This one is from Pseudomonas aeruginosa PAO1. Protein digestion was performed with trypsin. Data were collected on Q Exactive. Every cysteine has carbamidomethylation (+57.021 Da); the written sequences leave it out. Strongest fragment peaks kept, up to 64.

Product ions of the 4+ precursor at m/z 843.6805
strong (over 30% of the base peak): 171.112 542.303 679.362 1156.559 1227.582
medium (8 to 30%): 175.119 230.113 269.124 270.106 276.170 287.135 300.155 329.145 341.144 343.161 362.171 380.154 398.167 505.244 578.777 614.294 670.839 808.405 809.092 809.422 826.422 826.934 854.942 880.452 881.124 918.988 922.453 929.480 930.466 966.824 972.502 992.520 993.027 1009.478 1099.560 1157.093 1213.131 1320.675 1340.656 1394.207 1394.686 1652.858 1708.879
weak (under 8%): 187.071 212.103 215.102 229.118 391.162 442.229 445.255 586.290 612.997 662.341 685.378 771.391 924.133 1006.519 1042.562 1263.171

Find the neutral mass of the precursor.
Using (m/z − 1.00728) × 4, the mass is 3370.693 Da.

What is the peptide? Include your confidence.
AVEGTQFDVLNDVFKGPTLIAFSNEHPGAAAR
Confidence: 0.99
Could also be: none

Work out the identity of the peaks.
171.112 = b2+, 175.119 = y1+, 187.071 = int(EG), 212.103 = int(TQ-H2O), 215.102 = int(DV), 229.118 = int(VE), 230.113 = int(TQ), 269.124 = int(GTQ-H2O), 276.170 = int(FK), 287.135 = int(GTQ), 300.155 = b3+, 329.145 = int(NDV), 343.161 = int(LND), 362.171 = int(FDV), 391.162 = int(QFD), 442.229 = int(DVLN), 445.255 = y5+, 505.244 = y10++, 542.303 = y6+, 578.777 = y11++, 612.997 = y18+++, 614.294 = y12++, 662.341 = y7-NH3+, 670.839 = y13++, 679.362 = y7+, 771.391 = y22+++, 808.405 = y8+, 809.092 = y23+++, 809.422 = y23+++ isotope, 826.422 = y16++, 854.942 = y17++, 880.452 = y25+++, 918.988 = y18++, 922.453 = y9+, 929.480 = y26+++, 992.520 = y19++, 993.027 = y19++ isotope, 1009.478 = y10+, 1099.560 = y21++, 1156.559 = y11+, 1213.131 = y23++, 1227.582 = y12+, 1340.656 = y13+, 1708.879 = y17+

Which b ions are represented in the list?
b2 and b3.

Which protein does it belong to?
Large ribosomal subunit protein uL10 (rplJ, Q9HWC7), residues 63 to 94.